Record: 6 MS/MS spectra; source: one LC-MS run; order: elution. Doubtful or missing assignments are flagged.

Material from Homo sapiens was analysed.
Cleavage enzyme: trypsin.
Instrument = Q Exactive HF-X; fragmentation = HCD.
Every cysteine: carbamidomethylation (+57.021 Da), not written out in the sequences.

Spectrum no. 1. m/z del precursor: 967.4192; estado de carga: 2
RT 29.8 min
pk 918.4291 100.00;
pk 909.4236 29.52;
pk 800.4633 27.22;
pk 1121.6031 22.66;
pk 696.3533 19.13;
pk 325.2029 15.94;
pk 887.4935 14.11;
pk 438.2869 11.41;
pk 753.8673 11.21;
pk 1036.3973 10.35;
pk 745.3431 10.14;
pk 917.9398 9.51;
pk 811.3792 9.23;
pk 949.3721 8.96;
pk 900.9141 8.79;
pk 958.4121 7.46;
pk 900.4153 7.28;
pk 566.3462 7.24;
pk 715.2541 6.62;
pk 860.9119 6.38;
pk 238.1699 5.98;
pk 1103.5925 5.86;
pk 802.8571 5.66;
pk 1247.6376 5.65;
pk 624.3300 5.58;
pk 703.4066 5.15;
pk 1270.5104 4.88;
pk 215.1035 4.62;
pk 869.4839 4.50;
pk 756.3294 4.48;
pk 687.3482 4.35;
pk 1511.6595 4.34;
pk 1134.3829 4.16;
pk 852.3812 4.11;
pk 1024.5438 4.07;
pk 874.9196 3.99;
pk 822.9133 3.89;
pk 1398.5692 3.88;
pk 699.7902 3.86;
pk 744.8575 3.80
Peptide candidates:
* DVDDGSGS(+79.97)PHSPHQLSSK(+4.03), probability 0.95
Precursor mass error: +4.4 ppm | Explained intensity: 83% | Backbone bonds with an ion: 12 of 17 | Order not fixed by the main ion series: D1-V2, G5-S8, S17-K18
Annotated peaks:
| m/z | ion |
|---|---|
| 215.1035 | b2 |
| 238.1699 | y2 |
| 325.2029 | y3 |
| 438.2869 | y4 |
| 566.3462 | y5 |
| 624.3300 | y12-H3PO4²⁺ |
| 696.3533 | y14-H3PO4²⁺ |
| 699.7902 | b14-H3PO4²⁺ |
| 703.4066 | y6 |
| 715.2541 | b8-H3PO4 |
| 745.3431 | y14²⁺ |
| 753.8673 | y15-H3PO4²⁺ |
| 756.3294 | b15-H3PO4²⁺ |
| 800.4633 | y7 |
| 802.8571 | y15²⁺ |
| 811.3792 | y16-H3PO4²⁺ |
| 860.9119 | y17-H3PO4²⁺ |
| 869.4839 | y8-H2O |
| 887.4935 | y8 |
| 918.4291 | p-H3PO4²⁺ |
| 949.3721 | b10-H3PO4 |
| 958.4121 | p-H2O²⁺ |
| 1024.5438 | y9 |
| 1036.3973 | b11-H3PO4 |
| 1103.5925 | y10-H2O |
| 1121.6031 | y10 |
| 1134.3829 | b11 |
| 1247.6376 | y12-H3PO4 |
| 1270.5104 | b13-H3PO4 |
| 1398.5692 | b14-H3PO4 |
| 1511.6595 | b15-H3PO4 |

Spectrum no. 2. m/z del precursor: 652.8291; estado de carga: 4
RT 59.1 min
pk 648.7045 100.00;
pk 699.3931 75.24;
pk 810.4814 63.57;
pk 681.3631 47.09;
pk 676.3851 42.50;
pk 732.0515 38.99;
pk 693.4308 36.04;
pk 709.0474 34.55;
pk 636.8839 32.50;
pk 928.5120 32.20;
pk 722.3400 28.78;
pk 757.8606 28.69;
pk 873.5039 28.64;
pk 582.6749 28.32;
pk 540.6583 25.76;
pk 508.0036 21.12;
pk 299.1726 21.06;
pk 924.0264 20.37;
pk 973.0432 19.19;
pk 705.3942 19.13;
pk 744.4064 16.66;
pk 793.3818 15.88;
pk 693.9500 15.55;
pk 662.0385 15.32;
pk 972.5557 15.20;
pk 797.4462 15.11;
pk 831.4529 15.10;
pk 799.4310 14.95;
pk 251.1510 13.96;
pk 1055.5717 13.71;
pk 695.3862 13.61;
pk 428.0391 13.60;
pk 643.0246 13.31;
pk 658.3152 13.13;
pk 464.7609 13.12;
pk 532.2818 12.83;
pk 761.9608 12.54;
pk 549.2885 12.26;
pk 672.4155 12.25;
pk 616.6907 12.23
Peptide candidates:
* GQLST(+79.97)PTGS(+79.97)PHLTTVHR(+6.02)PLPPSR(+6.02), probability 0.55
* GQLS(+79.97)TPTGS(+79.97)PHLTTVHR(+6.02)PLPPSR(+6.02), probability 0.30
Annotated peaks, taking the likeliest candidate:
| m/z | ion |
|---|---|
| 299.1726 | b3 |
| 540.6583 | y14³⁺ |
| 636.8839 | y11²⁺ |
| 672.4155 | y6 |
| 681.3631 | y18³⁺ |
| 693.4308 | y12²⁺ |
| 761.9608 | y13²⁺ |
| 810.4814 | y14²⁺ |
| 873.5039 | y16-H3PO4²⁺ |
| 924.0264 | y17-H3PO4²⁺ |
| 972.5557 | y18-H3PO4²⁺ |

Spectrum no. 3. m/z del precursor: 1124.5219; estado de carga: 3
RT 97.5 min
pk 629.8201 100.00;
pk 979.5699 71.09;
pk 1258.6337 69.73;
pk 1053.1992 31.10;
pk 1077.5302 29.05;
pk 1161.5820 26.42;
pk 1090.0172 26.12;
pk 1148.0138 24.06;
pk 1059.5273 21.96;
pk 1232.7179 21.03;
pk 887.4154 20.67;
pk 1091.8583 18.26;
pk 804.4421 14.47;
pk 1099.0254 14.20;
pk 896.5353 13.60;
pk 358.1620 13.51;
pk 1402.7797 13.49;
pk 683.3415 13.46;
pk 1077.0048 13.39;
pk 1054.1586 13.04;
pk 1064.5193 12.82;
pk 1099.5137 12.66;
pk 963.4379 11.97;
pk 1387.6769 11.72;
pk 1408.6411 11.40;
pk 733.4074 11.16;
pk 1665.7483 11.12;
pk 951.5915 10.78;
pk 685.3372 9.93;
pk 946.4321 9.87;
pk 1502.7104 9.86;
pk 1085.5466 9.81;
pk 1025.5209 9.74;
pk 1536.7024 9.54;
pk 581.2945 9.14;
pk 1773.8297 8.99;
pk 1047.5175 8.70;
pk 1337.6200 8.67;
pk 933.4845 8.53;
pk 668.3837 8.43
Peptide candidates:
* T(+79.97)PPR(+6.02)DLPTIPGVTS(+79.97)PSSDEPPMEASQSHLR(+6.02), probability 0.80
* T(+79.97)PPR(+6.02)DLPTIPGVT(+79.97)SPSSDEPPMEASQSHLR(+6.02), probability 0.05
Annotated peaks, taking the likeliest candidate:
| m/z | ion |
|---|---|
| 581.2945 | y10²⁺ |
| 629.8201 | y11²⁺ |
| 668.3837 | b6-H3PO4 |
| 685.3372 | y12-H2O²⁺ |
| 733.4074 | y6 |
| 804.4421 | y7 |
| 887.4154 | y16²⁺ |
| 933.4845 | y8 |
| 979.5699 | b9-H3PO4 |
| 1059.5273 | b9-H2O |
| 1064.5193 | y9 |
| 1091.8583 | p-H3PO4³⁺ |
| 1099.0254 | y21-H3PO4²⁺ |
| 1148.0138 | y21²⁺ |
| 1161.5820 | y10 |
| 1232.7179 | b12-H3PO4 |
| 1258.6337 | y11 |
| 1387.6769 | y12 |
| 1408.6411 | y26-H2O²⁺ |
| 1502.7104 | y13 |
| 1773.8297 | y16 |

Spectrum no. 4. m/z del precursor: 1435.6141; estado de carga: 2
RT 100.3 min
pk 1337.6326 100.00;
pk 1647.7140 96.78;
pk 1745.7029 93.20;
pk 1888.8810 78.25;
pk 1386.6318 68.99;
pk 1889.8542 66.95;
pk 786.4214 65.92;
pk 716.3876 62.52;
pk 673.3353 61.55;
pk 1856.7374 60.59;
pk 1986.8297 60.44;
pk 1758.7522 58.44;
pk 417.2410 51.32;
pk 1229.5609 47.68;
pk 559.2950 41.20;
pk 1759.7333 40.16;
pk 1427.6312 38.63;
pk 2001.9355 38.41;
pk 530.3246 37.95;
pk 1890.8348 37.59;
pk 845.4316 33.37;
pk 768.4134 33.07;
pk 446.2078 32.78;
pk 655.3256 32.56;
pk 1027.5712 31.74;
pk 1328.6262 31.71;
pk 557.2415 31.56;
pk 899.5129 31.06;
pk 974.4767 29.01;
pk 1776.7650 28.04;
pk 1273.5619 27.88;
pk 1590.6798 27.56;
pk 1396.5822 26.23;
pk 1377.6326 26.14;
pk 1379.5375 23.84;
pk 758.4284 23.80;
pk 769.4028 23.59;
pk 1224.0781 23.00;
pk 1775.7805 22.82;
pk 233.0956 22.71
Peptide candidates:
* VQSGMGLILQGYES(+79.97)GS(+79.97)EEEGEIHEK(+4.03), probability 0.85
Precursor mass error: +2.4 ppm | Explained intensity: 45% | Backbone bonds with an ion: 9 of 24 | Order not fixed by the main ion series: V1-L7, G11-E17, G20-E21, H23-K25
Annotated peaks:
| m/z | ion |
|---|---|
| 417.2410 | y3 |
| 530.3246 | y4 |
| 655.3256 | b7-H2O |
| 673.3353 | b7 |
| 716.3876 | y6 |
| 758.4284 | a8 |
| 768.4134 | b8-H2O |
| 769.4028 | b8-NH3 |
| 786.4214 | b8 |
| 845.4316 | y7 |
| 899.5129 | b9 |
| 974.4767 | y8 |
| 1027.5712 | b10 |
| 1229.5609 | y11-H3PO4 |
| 1386.6318 | p-H3PO4²⁺ |
| 1745.7029 | y15-H3PO4 |
| 1986.8297 | y17-H3PO4 |

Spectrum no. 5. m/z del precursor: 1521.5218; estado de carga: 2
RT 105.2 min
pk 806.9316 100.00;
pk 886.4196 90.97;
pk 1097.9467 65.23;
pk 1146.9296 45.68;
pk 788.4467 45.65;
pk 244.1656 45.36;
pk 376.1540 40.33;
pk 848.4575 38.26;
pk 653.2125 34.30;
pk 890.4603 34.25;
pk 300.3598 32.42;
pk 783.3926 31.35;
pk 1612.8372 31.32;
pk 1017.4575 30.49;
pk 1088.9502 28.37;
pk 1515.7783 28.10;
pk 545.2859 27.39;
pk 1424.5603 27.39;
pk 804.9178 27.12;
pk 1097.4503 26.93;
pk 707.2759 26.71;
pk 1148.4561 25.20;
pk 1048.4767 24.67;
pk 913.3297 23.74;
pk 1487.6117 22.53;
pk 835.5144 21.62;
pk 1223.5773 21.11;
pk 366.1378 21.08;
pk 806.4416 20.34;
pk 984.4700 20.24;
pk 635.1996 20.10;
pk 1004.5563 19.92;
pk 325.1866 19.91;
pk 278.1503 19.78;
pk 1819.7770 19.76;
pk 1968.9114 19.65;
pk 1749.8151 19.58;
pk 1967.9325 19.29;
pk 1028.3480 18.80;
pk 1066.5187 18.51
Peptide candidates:
* DGDSYDPYDFS(+79.97)DT(+79.97)EEEMPQVHT(+79.97)PK, probability 0.85
Precursor mass error: +0.5 ppm | Explained intensity: 28% | Backbone bonds with an ion: 6 of 23 | Order not fixed by the main ion series: D1-D6, P7-Y8, F10-E16, P18-T22, P23-K24
Annotated peaks:
| m/z | ion |
|---|---|
| 244.1656 | y2 |
| 325.1866 | int PQV |
| 635.1996 | b6-H2O |
| 653.2125 | b6 |
| 788.4467 | y7-H3PO4 |
| 886.4196 | y7 |
| 913.3297 | b8 |
| 1017.4575 | y8 |
| 1028.3480 | b9 |
| 1487.6117 | y12-H3PO4 |

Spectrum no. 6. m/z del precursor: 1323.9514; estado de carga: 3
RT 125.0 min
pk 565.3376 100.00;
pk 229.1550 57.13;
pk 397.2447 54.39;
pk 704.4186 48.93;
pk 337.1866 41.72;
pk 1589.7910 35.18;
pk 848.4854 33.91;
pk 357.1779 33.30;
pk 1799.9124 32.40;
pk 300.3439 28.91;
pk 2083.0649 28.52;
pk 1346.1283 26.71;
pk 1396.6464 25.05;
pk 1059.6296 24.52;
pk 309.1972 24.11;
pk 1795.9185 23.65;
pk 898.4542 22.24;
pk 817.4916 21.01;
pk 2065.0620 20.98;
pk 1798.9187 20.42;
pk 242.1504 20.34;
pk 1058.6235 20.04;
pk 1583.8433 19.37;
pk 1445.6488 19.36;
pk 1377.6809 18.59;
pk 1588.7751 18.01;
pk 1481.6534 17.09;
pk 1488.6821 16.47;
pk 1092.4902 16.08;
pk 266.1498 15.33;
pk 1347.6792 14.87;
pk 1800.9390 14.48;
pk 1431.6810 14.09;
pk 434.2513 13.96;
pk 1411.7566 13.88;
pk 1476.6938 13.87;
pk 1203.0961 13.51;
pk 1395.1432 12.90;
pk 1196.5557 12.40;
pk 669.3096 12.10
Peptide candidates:
* LQDIS(+79.97)ELLATGAGLSES(+79.97)EAEPDGDHNITELPQAVAGR(+6.02), probability 0.15
* LQDIS(+79.97)ELLATGAGLS(+79.97)ESEAEPDGDHNITELPQAVAGR(+6.02), probability 0.10
* LQDISELLATGAGLS(+79.97)ES(+79.97)EAEPDGDHNITELPQAVAGR(+6.02), probability 0.10
* LQDISELLAT(+79.97)GAGLSES(+79.97)EAEPDGDHNITELPQAVAGR(+6.02), probability 0.10
Annotated peaks, taking the likeliest candidate:
| m/z | ion |
|---|---|
| 242.1504 | b2 |
| 309.1972 | y3 |
| 357.1779 | b3 |
| 704.4186 | y7 |
| 817.4916 | y8 |
| 898.4542 | y17²⁺ |
| 1395.1432 | y27-NH3²⁺ |
| 1411.7566 | y13 |
| 1445.6488 | y28-NH3²⁺ |
| 1583.8433 | y15 |
| 1795.9185 | y17 |